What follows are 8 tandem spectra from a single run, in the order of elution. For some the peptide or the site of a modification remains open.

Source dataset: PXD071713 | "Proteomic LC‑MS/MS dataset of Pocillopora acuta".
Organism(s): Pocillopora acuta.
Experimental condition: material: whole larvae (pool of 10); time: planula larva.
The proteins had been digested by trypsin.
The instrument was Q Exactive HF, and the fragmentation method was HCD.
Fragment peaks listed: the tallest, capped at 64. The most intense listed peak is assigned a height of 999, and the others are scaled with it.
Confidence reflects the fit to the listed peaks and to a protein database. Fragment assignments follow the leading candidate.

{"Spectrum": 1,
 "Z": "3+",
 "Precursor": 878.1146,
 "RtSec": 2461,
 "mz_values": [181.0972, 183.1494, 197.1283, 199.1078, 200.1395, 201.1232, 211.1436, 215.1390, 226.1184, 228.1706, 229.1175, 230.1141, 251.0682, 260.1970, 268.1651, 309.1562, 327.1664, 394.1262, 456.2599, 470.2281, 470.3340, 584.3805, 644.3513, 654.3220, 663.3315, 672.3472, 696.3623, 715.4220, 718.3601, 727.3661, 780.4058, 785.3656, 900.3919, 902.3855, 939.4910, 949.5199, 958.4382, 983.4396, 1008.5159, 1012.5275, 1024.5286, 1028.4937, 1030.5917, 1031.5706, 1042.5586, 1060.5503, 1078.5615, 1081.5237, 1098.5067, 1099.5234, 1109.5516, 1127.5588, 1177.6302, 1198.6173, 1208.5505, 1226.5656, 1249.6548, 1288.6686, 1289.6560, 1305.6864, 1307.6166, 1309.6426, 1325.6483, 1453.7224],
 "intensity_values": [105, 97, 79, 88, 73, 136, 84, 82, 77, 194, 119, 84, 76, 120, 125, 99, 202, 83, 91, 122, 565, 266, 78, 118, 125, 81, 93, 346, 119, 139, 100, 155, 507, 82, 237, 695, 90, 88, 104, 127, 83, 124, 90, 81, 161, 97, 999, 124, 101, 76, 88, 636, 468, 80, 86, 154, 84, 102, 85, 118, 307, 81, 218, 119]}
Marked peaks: 181.0972 -> internal PT-H2O; 199.1078 -> internal PT; 201.1232 -> internal IS; 211.1436 -> b2-NH3; 228.1706 -> b2; 229.1175 -> internal DL; 230.1141 -> internal TQ; 260.1970 -> y2; 268.1651 -> internal PGI; 309.1562 -> internal PTQ-H2O; 327.1664 -> internal PTQ; 470.2281 -> internal PGISD; 470.3340 -> y4; 584.3805 -> y5; 654.3220 -> b13-H2O 2+; 663.3315 -> b13 2+; 715.4220 -> y6; 718.3601 -> b14-H2O 2+; 727.3661 -> b14 2+; 949.5199 -> y8; 1012.5275 -> b10; 1060.5503 -> y9-H2O; 1078.5615 -> y9; 1109.5516 -> b11-H2O; 1127.5588 -> b11; 1177.6302 -> y10; 1288.6686 -> y11-NH3; 1305.6864 -> y11; 1325.6483 -> b13; 1453.7224 -> b14
Ranking:
  VKPGISDLSDDPTQVEAYMNPLLK isolated at M+2 (confidence 90%)

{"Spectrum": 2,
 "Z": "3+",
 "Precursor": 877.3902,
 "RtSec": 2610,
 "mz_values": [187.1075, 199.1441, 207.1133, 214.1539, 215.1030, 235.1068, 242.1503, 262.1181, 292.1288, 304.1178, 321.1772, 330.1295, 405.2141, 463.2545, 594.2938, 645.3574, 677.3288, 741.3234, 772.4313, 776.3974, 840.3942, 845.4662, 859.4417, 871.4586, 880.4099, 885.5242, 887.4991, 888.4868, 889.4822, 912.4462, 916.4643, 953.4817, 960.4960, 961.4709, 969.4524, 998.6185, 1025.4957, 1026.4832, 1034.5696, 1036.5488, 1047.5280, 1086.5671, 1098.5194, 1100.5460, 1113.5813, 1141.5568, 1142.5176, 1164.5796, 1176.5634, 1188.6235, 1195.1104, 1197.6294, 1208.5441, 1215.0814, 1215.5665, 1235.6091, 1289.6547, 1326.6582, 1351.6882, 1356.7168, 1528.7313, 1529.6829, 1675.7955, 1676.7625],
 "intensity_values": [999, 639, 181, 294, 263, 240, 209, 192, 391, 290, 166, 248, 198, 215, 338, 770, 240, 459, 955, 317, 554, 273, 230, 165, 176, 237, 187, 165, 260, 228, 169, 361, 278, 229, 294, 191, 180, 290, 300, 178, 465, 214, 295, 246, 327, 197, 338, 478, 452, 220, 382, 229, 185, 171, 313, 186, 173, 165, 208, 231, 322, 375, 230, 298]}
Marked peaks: 187.1075 -> a2; 215.1030 -> b2; 330.1295 -> b3; 463.2545 -> y4; 594.2938 -> y5; 677.3288 -> y6-CH4SO; 741.3234 -> y6; 776.3974 -> y7-CH4SO; 840.3942 -> y7; 889.4822 -> y8-CH4SO; 953.4817 -> y8; 1036.5488 -> y9-CH4SO; 1100.5460 -> y9
Ranking:
  DVDADNSGHIDFNEFLVM(ox)MSQTK isolated at M+1 (confidence 75%)
  DVDADNSGHIDFNEFLVMM(ox)SQTK isolated at M+1 (confidence 5%)
  DVDADNSGHIDFN(deam)EFLVM(ox)MSQTK (confidence 5%)

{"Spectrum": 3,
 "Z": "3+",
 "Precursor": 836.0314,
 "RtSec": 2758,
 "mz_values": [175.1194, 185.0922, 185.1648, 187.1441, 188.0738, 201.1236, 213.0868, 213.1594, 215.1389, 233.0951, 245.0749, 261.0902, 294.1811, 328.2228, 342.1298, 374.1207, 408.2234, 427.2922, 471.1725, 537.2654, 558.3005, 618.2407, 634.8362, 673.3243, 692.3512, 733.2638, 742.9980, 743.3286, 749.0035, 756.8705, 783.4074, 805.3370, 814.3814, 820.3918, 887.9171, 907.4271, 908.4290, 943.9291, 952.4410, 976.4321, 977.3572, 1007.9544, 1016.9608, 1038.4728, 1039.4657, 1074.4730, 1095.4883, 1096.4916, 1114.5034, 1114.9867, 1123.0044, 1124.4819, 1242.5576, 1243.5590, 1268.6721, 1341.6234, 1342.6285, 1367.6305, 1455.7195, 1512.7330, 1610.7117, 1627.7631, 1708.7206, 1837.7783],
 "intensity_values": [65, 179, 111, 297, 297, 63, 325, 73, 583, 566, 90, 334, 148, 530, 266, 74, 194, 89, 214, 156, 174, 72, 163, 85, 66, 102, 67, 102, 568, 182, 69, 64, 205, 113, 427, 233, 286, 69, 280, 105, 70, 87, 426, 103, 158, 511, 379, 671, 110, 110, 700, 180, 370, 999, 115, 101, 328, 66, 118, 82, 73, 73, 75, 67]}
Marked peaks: 233.0951 -> a2; 261.0902 -> b2; 294.1811 -> y2; 342.1298 -> internal EPD; 374.1207 -> internal DEE; 408.2234 -> y3; 471.1725 -> internal EPDE; 537.2654 -> y4; 618.2407 -> internal PDEEF; 634.8362 -> y10 2+; 692.3512 -> y11 2+; 733.2638 -> internal PDEEFD; 749.0035 -> y18 3+; 756.8705 -> y12 2+; 783.4074 -> y6; 814.3814 -> y13 2+; 887.9171 -> y14 2+; 943.9291 -> y15-NH3 2+; 952.4410 -> y15 2+; 1007.9544 -> y16-H2O 2+; 1016.9608 -> y16 2+; 1074.4730 -> y17 2+; 1123.0044 -> y18 2+; 1268.6721 -> y10; 1512.7330 -> y12; 1627.7631 -> y13
Ranking:
  MEPDEEFDEDSLREFVENFK isolated at M+1 (confidence 99%)

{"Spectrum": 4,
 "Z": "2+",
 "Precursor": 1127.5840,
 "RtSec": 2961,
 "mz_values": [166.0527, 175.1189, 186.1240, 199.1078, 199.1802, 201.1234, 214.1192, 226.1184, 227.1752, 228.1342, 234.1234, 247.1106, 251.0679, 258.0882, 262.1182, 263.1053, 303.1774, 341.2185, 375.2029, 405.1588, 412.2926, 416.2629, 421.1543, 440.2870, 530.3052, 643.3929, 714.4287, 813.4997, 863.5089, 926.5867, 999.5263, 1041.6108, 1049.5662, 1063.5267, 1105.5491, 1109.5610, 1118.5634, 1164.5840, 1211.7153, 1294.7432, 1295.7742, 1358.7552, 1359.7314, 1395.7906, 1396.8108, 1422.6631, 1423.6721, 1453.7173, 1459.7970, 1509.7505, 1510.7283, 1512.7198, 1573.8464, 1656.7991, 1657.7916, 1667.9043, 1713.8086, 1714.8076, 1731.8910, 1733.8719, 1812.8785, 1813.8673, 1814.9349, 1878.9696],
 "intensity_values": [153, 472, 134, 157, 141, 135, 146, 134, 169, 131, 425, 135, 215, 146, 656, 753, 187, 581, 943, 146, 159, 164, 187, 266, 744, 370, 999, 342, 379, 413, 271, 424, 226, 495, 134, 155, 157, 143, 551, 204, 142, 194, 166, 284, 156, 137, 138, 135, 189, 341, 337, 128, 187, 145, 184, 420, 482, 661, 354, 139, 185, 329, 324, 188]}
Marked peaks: 175.1189 -> y1; 228.1342 -> internal IN; 234.1234 -> a2; 262.1182 -> b2; 303.1774 -> y2; 341.2185 -> internal INI; 375.2029 -> b3; 416.2629 -> y3; 530.3052 -> y4; 643.3929 -> y5; 714.4287 -> y6; 813.4997 -> y7; 926.5867 -> y8; 1041.6108 -> y9; 1118.5634 -> parent-NH3 2+; 1211.7153 -> y11; 1358.7552 -> y12; 1395.7906 -> y13-CH4SO; 1422.6631 -> b13-H2O; 1423.6721 -> b13-NH3; 1459.7970 -> y13; 1573.8464 -> y14; 1667.9043 -> y16-CH4SO; 1731.8910 -> y16; 1878.9696 -> y17
Ranking:
  NFLFGTNTM(ox)GLDLVAINIQR isolated at M+1 (confidence 99%)

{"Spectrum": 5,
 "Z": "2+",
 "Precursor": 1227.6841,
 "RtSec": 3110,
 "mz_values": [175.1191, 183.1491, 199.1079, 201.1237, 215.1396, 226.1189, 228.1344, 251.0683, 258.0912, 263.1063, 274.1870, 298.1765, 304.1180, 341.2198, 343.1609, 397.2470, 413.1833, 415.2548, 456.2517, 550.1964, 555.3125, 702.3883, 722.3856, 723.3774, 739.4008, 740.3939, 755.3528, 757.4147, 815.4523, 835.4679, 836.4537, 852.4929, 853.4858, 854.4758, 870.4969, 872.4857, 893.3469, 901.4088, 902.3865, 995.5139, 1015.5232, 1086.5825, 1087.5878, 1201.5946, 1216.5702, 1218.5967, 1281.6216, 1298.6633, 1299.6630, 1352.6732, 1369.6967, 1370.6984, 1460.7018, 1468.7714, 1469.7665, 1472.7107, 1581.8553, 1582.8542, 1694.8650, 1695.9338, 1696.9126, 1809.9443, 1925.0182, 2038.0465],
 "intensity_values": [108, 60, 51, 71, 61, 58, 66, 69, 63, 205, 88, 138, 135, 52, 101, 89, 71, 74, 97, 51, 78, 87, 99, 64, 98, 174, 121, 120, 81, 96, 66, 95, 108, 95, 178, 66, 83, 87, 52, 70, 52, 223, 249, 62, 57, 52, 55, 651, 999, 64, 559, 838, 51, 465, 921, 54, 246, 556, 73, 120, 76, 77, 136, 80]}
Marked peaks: 175.1191 -> y1; 215.1396 -> b2; 274.1870 -> y2; 298.1765 -> b3-H2O; 341.2198 -> internal NLI; 343.1609 -> internal LDN; 397.2470 -> b4-H2O; 415.2548 -> b4; 702.3883 -> y6; 739.4008 -> b7-H2O; 740.3939 -> b7-NH3; 757.4147 -> b7; 815.4523 -> y7; 852.4929 -> b8-H2O; 870.4969 -> b8; 1086.5825 -> y10; 1087.5878 -> y10 iso1; 1201.5946 -> y11; 1281.6216 -> y12-NH3; 1298.6633 -> y12; 1299.6630 -> y12 iso1; 1352.6732 -> y13-NH3; 1369.6967 -> y13; 1370.6984 -> y13 iso1; 1468.7714 -> y14; 1469.7665 -> y14 iso1; 1581.8553 -> y15; 1582.8542 -> y15 iso1
Ranking:
  ITTVLDNLIVAPDAAELGLEEVR isolated at M+3 (confidence 99%)

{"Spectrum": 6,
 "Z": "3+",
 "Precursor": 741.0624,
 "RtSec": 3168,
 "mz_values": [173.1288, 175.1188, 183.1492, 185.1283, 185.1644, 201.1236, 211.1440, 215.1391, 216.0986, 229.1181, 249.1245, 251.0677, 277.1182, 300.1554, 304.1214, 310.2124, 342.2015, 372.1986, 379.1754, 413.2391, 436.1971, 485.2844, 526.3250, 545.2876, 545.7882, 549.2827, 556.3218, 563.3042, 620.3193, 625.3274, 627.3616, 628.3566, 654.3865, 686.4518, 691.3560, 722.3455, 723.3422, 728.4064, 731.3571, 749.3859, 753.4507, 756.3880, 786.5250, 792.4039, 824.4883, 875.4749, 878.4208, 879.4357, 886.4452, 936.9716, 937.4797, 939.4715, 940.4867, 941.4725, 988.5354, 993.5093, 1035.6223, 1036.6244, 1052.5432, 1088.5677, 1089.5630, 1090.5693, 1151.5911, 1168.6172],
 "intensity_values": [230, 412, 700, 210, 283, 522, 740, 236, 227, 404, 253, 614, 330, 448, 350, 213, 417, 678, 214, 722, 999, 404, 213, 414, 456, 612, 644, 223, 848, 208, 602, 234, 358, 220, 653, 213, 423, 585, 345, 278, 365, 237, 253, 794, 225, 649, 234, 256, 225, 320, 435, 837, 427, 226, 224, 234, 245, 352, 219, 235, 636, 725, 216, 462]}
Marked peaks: 175.1188 -> y1; 201.1236 -> a2; 229.1181 -> b2; 300.1554 -> internal DLA; 342.2015 -> b3; 372.1986 -> y4-CH4SO; 379.1754 -> y3; 413.2391 -> b4; 436.1971 -> y4; 485.2844 -> y5-CH4SO; 526.3250 -> b5; 549.2827 -> y5; 556.3218 -> y6-CH4SO; 620.3193 -> y6; 627.3616 -> y7-CH4SO; 654.3865 -> b6; 691.3560 -> y7; 728.4064 -> y8-CH4SO; 753.4507 -> b7; 792.4039 -> y8; 824.4883 -> b8; 875.4749 -> y9-CH4SO; 939.4715 -> y9; 1151.5911 -> b11-NH3; 1168.6172 -> b11
Ranking:
  IDLALQVASQELFTAAIGGM(ox)R isolated at M+1 (confidence 99%)

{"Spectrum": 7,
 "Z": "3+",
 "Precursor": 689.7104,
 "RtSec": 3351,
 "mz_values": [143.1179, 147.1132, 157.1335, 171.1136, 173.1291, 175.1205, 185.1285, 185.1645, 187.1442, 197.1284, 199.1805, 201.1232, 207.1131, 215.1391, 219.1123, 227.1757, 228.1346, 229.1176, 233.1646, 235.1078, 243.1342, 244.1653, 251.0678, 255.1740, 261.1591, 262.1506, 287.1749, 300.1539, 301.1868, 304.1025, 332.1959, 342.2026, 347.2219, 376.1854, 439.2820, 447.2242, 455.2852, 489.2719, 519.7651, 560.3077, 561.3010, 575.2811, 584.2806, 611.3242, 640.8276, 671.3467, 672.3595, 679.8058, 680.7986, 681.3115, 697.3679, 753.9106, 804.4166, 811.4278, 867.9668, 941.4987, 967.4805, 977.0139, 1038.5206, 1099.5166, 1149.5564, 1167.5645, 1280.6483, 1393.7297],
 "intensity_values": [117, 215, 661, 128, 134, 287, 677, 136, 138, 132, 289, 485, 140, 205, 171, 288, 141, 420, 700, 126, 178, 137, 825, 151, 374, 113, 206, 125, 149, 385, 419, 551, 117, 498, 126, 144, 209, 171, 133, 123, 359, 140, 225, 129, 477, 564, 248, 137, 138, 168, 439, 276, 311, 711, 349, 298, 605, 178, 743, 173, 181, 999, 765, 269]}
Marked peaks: 157.1335 -> a2; 173.1291 -> internal IS-CO; 175.1205 -> y1; 185.1285 -> b2; 199.1805 -> internal LL-CO; 201.1232 -> internal IS; 207.1131 -> internal AY-CO; 215.1391 -> internal LE-CO; 219.1123 -> internal AF; 227.1757 -> internal LL; 229.1176 -> internal LD; 233.1646 -> internal FL-CO; 235.1078 -> internal AY; 243.1342 -> internal LE; 261.1591 -> internal FL; 262.1506 -> y2; 300.1539 -> internal GEI; 332.1959 -> b3; 342.2026 -> internal LDL; 376.1854 -> internal FLD; 447.2242 -> internal AFLD; 455.2852 -> internal LDLL; 489.2719 -> internal FLDL; 519.7651 -> y9 2+; 560.3077 -> b5; 561.3010 -> y5; 575.2811 -> y10-H2O 2+; 584.2806 -> y10 2+; 640.8276 -> y11 2+; 672.3595 -> y6-NH3; 697.3679 -> y12 2+; 753.9106 -> y13 2+; 804.4166 -> y7; 811.4278 -> y14 2+; 867.9668 -> y15 2+; 941.4987 -> y16 2+; 967.4805 -> y8; 977.0139 -> y17 2+; 1038.5206 -> y9; 1149.5564 -> y10-H2O; 1167.5645 -> y10; 1280.6483 -> y11; 1393.7297 -> y12
Ranking:
  LAFLDLLLEAYDKGEISR isolated at M+1 (confidence 99%)

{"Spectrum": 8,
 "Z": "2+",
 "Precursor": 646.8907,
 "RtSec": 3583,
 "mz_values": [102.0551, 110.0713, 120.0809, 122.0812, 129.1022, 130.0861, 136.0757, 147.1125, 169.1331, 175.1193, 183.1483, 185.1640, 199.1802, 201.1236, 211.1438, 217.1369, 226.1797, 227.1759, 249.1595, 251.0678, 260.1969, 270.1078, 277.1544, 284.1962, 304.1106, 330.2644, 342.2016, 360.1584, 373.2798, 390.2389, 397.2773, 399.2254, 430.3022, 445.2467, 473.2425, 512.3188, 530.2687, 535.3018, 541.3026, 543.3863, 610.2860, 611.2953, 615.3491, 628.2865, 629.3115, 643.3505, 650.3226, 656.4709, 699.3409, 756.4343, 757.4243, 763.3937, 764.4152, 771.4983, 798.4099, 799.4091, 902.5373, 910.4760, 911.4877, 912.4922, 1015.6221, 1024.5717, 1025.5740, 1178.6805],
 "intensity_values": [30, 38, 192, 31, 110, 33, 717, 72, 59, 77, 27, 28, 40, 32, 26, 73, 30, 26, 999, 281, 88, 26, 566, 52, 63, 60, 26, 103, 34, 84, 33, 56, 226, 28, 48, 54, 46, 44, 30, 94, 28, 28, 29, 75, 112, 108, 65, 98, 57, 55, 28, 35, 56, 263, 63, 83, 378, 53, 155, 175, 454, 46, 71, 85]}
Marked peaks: 129.1022 -> y1-H2O; 130.0861 -> y1-NH3; 136.0757 -> immonium Y; 147.1125 -> y1; 199.1802 -> internal LI-CO; 227.1759 -> internal LI; 249.1595 -> a2; 260.1969 -> y2; 277.1544 -> b2; 284.1962 -> internal LIG; 342.2016 -> internal DLI; 360.1584 -> internal LMD; 373.2798 -> y3; 390.2389 -> b3; 399.2254 -> internal DLIG; 430.3022 -> y4; 473.2425 -> internal LMDL; 543.3863 -> y5; 656.4709 -> y6; 771.4983 -> y7; 902.5373 -> y8; 1015.6221 -> y9; 1178.6805 -> y10
Ranking:
  LYLMDLIGLLK isolated at M+1 (confidence 99%)